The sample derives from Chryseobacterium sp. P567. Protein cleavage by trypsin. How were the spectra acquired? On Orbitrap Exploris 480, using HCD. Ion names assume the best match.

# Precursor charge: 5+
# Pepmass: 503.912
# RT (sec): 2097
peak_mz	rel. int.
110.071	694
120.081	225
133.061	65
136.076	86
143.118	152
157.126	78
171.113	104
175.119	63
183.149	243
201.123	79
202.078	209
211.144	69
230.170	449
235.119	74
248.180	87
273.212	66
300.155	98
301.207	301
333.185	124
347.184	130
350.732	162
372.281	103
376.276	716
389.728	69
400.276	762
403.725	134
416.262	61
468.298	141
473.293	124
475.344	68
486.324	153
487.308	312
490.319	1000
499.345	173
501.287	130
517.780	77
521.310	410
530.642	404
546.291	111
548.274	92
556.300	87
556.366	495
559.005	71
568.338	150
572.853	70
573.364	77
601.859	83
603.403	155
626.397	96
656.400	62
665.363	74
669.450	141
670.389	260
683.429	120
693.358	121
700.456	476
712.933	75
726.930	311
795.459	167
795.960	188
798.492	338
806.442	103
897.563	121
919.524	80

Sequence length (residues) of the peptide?
Peptide length = 19 residues.

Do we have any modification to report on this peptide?
Yes. What should be reported: a TMT 6/10/11-plex tag on the N-terminus and a TMT 6/10/11-plex tag on K19.

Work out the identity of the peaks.
376.276 (y1), 490.319 (y2), 603.403 (y3), 700.456 (y4), 350.732 (y4 2+), 301.207 (b1), 400.276 (b2), 499.345 (b3), 556.366 (b4), 669.450 (b5), 798.492 (b6), 897.563 (b7), 601.859 (b10 2+), 670.389 (b11 2+), 726.930 (b12 2+), 795.459 (b13 2+), 530.642 (b13 3+), 568.338 (b14 3+), 473.293 (y2-NH3), 683.429 (y4-NH3), 273.212 (a1), 372.281 (a2), 143.118 (internal-GL-CO), 171.113 (internal-GL), 183.149 (internal-IP-CO), 211.144 (internal-IP), 235.119 (internal-PH), 300.155 (internal-GLE), 556.300 (internal-PHAHI), 693.358 (internal-PHAHIH), 110.071 (imm H), 230.170 (tag ion), 795.960 (b13 2+ isotope)

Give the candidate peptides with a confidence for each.
[TMT6plex]-AVVGLEVPHAHIHLIPLNK[TMT6plex]
Confidence in the match: 0.99

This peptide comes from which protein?
HIT family protein (EG352_18115, A0A3G5YWN6, Chryseobacterium indologenes), residues 83 to 101 (shared; other genes: 2).

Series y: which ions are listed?
y1, y2, y3 and y4.

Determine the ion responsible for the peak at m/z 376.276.
The peak at m/z 376.276 is assigned to y1, which represents the last residue (K), charge 1+.

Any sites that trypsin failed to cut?
Zero.